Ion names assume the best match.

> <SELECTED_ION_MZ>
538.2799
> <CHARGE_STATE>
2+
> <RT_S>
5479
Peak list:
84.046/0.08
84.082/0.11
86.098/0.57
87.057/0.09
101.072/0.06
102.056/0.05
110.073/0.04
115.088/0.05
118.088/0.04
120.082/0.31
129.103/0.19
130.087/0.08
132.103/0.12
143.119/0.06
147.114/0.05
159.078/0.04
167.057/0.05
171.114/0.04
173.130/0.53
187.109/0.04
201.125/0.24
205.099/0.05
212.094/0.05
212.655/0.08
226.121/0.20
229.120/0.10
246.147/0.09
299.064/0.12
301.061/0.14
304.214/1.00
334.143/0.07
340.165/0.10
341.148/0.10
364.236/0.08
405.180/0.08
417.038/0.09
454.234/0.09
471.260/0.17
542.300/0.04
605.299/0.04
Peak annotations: y1 +L (132.10), y2 +N (246.15), y4 +PQ (471.26), y5 +A (542.30), b2 +SL (201.13), b6 (605.30), y2-NH3 (229.12), y4-NH3 (454.23), a2 (173.13), internal-FG (205.10), internal-PQ (226.12), internal-FGE (334.14), internal-PQN (340.17), internal-FGEA (405.18), E-H2O immonium (84.05), L/I immonium (86.10), N immonium (87.06), Q immonium (101.07), E immonium (102.06), F immonium (120.08)
Best hit: SLFGEAPQNL
Conf.: fairly high
Alternatives: FGEASLQGPGL - very low
Formula: C48H74N12O16 | Precursor mass error: +9.9 ppm | Explained intensity: 56% | Bonds covered: 5 of 9 | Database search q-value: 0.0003 | Source protein: Ubiquitin carboxyl-terminal hydrolase 9X (USP9X, Q93008) | Location: 578-587 | Order taken from the database: S1-L2, F3-E5, P7-Q8

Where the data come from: Origin (species): Homo sapiens. A protease was not used on the sample before the peptides were measured. Measured on Q Exactive HF (HCD).